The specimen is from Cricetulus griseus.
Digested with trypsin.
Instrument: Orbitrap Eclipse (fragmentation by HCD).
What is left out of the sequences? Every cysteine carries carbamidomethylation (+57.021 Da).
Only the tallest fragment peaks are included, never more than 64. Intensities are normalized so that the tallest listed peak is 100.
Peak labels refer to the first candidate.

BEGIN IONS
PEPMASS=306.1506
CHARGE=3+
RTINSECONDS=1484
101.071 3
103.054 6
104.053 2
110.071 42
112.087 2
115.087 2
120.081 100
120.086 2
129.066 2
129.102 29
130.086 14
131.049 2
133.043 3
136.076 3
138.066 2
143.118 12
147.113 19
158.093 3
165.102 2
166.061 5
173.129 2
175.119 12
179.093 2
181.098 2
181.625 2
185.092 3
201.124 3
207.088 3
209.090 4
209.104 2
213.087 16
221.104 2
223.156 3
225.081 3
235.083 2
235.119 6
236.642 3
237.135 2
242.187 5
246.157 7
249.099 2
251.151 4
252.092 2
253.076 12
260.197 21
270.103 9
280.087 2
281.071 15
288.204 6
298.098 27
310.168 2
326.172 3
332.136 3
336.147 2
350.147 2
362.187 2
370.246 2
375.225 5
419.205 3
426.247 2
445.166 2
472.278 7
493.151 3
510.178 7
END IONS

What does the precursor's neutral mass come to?
With 1.00728 as the proton mass, (m/z − 1.00728) × 3 = 915.430 Da.

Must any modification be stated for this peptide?
No, there is none to report.

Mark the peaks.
{"y1 +K": 147.113, "y2 +L": 260.197, "y3 +D": 375.225, "y4 +P": 472.278, "y4²⁺": 236.642, "b3 +FCH": 445.166, "y1-H2O": 129.102, "y1-NH3": 130.086, "y2-H2O": 242.187, "int PD-CO": 185.092, "int PD": 213.087, "int HP": 235.119, "int CH-CO": 270.103, "int CH": 298.098, "int PDL": 326.172, "int HPD": 350.147, "int CHPD": 510.178, "immonium H": 110.071, "immonium F": 120.081, "immonium C(cam)": 133.043}

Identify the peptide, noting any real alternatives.
FCHPDLK
Confidence: 95%

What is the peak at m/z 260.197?
The peak at m/z 260.197 is assigned to y2, which represents the last 2 residues (LK), charge 1+.

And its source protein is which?
Collagen alpha-1(III) chain-like isoform 2 (H671_2g5666, A0A061IIR5), residues 1271 to 1277 (shared; other genes: 2).

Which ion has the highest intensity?
It is immonium F at m/z 120.081: the immonium ion of phenylalanine.

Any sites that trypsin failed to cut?
None.